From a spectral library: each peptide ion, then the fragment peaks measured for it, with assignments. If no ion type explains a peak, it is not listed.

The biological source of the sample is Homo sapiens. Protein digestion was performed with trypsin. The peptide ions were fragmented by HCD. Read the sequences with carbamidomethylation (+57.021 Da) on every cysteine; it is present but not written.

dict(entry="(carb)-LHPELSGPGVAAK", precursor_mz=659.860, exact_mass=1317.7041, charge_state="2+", ms2=[(102.0556, 8, "Imm-E"), (110.0717, 66, "Imm-H"), (129.1025, 13, "a1"), (130.0867, 7, "y1-NH3"), (147.1130, 15, "y1"), (201.1238, 8, "y2-NH3"), (212.1033, 5, "int GPG"), (215.1392, 14, "int EL-CO"), (218.1500, 8, "y2"), (227.1027, 6, "int PE"), (242.1501, 6, "int VAA"), (243.1341, 14, "int EL"), (266.1617, 10, "a2"), (289.1866, 11, "y3"), (294.1562, 84, "b2"), (513.2867, 10, "y11++"), (572.8096, 10, "y12-H2O++"), (581.8156, 23, "y12++"), (599.3524, 4, "y7"), (651.3489, 9, "parent-NH3++"), (686.3833, 6, "y8"), (931.4634, 5, "b9"), (1025.5637, 100, "y11"), (1030.5311, 4, "b10")])
Confidence in the match: firm